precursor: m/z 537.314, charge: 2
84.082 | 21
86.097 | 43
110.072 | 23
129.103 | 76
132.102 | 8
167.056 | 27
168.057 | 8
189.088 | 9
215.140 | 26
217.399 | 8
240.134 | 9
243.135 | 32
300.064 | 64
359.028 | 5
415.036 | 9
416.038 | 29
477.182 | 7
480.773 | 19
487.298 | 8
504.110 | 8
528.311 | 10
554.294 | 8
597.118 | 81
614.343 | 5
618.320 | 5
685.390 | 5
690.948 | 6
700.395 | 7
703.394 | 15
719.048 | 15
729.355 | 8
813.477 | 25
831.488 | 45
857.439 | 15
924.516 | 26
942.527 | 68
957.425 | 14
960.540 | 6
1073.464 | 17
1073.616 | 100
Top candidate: LEKKDAKEI
Estimated confidence: 99%
Also possible: nothing close
Molecular formula: C47H84N12O16
Calculated monoisotopic mass: 1072.6128 Da
Explained intensity: 49%
Bond coverage: 6 of 8
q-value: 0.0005
Taxon: Homo sapiens
Annotated peaks: [(1073.616, "precursor"), (942.527, "b8"), (831.488, "y7"), (86.097, "L/I immonium"), (243.135, "b2"), (215.140, "a2"), (924.516, "b8-H2O"), (813.477, "b7"), (84.082, "K-NH3 immonium"), (480.773, "y8^2"), (703.394, "y6"), (528.311, "precursor-H2O^2"), (132.102, "y1"), (960.540, "y8"), (685.390, "b6")]

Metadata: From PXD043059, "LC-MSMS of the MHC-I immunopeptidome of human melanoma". Organism(s): Homo sapiens. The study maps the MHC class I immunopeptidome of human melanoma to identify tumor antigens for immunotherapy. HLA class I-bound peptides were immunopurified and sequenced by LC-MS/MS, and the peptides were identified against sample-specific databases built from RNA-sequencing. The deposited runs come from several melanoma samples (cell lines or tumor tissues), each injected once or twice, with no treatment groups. Sample details: extract: MHC class I immunoprecipitated peptides. Which protease was used? None; the peptides were measured undigested. The instrument in this experiment was orbitrap.